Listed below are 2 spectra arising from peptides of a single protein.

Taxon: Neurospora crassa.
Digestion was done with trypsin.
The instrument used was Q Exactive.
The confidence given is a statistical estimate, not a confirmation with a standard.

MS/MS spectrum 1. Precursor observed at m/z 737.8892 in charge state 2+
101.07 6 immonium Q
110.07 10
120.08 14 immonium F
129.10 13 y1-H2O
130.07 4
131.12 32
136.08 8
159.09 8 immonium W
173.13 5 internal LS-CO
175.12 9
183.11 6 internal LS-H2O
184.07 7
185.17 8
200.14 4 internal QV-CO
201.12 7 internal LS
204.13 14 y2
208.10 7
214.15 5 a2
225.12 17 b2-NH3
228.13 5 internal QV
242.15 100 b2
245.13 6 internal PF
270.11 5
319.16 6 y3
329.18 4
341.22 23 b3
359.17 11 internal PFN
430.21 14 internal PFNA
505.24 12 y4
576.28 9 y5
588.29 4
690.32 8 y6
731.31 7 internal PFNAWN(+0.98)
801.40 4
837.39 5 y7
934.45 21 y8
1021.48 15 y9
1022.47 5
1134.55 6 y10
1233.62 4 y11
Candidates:
- LQVLSPFNAWN(+0.98)GK | very high

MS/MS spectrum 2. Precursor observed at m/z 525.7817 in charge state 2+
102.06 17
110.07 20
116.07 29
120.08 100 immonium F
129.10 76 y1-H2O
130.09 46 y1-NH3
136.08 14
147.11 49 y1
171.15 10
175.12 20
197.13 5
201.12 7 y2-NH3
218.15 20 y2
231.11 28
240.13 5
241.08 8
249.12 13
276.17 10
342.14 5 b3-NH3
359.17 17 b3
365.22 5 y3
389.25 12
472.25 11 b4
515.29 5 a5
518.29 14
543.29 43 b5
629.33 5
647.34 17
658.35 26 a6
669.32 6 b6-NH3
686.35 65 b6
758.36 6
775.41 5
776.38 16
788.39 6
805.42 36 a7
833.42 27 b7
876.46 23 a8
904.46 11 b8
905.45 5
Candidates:
- RSDIAE(+14.02)FAK | high

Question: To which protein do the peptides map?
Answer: Aconitate hydratase, mitochondrial (tca-3, Q7S4W0).

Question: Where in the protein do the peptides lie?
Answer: RSDIAEFAK (316-324), LQVLSPFNAWNGK (569-581).

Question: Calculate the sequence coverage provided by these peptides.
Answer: Coverage by residue: 22 of 784 (3%).